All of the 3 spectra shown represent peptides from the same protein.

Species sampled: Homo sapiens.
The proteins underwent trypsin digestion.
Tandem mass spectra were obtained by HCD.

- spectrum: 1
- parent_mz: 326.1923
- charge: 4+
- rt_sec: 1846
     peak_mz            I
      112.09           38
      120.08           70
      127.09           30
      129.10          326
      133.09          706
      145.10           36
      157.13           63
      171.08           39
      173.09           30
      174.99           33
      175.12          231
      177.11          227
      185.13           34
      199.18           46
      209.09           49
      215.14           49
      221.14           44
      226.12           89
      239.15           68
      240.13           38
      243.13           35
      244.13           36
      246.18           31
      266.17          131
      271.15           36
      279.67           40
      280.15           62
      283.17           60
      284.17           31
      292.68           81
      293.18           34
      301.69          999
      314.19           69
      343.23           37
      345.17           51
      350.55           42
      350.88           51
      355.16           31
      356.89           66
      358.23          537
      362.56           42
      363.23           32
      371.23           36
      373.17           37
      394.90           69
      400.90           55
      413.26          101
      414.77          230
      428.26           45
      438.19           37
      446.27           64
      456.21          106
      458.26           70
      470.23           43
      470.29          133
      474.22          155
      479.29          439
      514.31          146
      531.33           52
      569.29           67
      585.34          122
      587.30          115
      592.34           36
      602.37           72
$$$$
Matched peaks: 175.12 y1 +R; 531.33 y4 +TVR; 266.17 y4^2+; 602.37 y5 +A; 301.69 y5^2+; 358.23 y6^2+ +I; 414.77 y7^2+ +L; 479.29 y8^2+ +E; 362.56 y9^3+ +K; 400.90 y10^3+ +D; 345.17 b3 +TDK; 173.09 b3^2+; 474.22 b4 +E; 587.30 b5 +L; 314.19 y2-NH3; 413.26 y3-NH3; 514.31 y4-NH3; 585.34 y5-NH3; 292.68 y5-H2O^2+; 293.18 y5-NH3^2+; 470.29 y8-H2O^2+; 592.34 y10-NH3^2+; 456.21 b4-H2O; 569.29 b5-H2O; 157.13 int IA-CO; 185.13 int IA; 215.14 int EL-CO; 243.13 int EL; 244.13 int DK; 355.16 int DKE-H2O; 371.23 int KEL; 373.17 int DKE; 428.26 int ATVR; 112.09 immonium R-NH3
Proposed peptide: TDKELIATVRR
Probability: 0.99
Not ruled out: n/a

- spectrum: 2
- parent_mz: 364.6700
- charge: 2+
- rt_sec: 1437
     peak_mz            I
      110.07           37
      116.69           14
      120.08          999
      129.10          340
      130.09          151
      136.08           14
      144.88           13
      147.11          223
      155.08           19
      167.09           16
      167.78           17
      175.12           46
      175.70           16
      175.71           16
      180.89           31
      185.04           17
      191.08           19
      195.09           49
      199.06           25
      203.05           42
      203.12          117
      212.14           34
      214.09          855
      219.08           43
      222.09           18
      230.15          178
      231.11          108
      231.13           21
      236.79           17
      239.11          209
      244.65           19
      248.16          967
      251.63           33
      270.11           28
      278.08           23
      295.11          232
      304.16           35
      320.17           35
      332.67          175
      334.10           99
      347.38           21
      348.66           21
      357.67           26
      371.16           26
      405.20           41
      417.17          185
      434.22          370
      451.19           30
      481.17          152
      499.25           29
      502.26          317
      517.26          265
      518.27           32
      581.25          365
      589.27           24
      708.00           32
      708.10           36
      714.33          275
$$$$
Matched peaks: 147.11 y1 +K; 248.16 y2 +T; 434.22 y4 +AD; 581.25 y5 +M[Oxidation]; 295.11 b2 +FM[Oxidation]; 481.17 b4 +AD; 129.10 y1-H2O; 130.09 y1-NH3; 230.15 y2-H2O; 231.13 y2-NH3; 517.26 y5-CH4SO; 231.11 b2-CH4SO; 417.17 b4-CH4SO; 332.67 p-CH4SO^2+; 219.08 int M[Oxidation]A; 334.10 int M[Oxidation]AD; 120.08 immonium F
Proposed peptide: FM[Oxidation]ADTK
Probability: 0.90
Not ruled out: n/a

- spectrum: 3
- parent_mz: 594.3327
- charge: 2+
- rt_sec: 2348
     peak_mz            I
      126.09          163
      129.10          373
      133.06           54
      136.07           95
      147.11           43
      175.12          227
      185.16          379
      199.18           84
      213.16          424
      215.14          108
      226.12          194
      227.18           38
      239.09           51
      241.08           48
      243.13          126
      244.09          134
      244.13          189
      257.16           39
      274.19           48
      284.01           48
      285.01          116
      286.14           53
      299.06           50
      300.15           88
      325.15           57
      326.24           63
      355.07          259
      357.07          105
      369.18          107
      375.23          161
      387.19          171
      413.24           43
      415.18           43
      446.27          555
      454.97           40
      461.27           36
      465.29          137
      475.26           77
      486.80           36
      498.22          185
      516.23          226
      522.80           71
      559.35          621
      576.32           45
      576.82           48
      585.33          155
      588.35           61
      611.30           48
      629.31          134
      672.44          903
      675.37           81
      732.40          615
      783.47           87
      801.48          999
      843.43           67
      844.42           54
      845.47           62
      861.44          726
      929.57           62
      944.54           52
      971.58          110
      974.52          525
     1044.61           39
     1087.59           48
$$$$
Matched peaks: 175.12 y1 +R; 274.19 y2 +V; 375.23 y3 +T; 446.27 y4 +A; 559.35 y5 +I; 672.44 y6 +L; 801.48 y7 +E; 929.57 y8 +K; 465.29 y8^2+; 522.80 y9^2+ +D; 387.19 b3 +[Acetyl]-TDK; 516.23 b4 +E; 629.31 b5 +L; 257.16 y2-NH3; 783.47 y7-H2O; 241.08 b2-H2O; 369.18 b3-H2O; 498.22 b4-H2O; 611.30 b5-H2O; 585.33 p-H2O^2+; 199.18 int LI-CO; 215.14 int EL-CO; 227.18 int LI; 243.13 int EL; 244.13 int DK
Proposed peptide: [Acetyl]-TDKELIATVR
Probability: 0.99
Not ruled out: n/a

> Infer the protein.
Flotillin-2 (FLOT2, Q14254).

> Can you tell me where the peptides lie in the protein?
FMADTK (206-211), TDKELIATVR (278-287), TDKELIATVRR (278-288).

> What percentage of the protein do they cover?
That is 17 of 428 residues, so 4%.